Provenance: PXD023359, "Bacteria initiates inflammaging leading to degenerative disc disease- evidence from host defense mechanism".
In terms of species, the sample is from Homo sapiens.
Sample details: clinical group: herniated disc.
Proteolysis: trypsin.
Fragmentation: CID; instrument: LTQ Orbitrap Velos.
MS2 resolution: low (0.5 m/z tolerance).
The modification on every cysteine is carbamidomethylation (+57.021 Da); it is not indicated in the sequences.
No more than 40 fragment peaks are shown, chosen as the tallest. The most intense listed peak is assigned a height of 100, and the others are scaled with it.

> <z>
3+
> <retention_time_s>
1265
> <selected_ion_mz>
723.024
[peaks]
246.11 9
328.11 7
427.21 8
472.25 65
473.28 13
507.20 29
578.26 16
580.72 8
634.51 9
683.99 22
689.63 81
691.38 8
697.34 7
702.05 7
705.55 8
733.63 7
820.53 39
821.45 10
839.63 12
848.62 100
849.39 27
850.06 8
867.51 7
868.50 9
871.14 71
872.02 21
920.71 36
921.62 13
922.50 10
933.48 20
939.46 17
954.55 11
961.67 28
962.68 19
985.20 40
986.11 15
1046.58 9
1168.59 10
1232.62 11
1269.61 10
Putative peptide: unassigned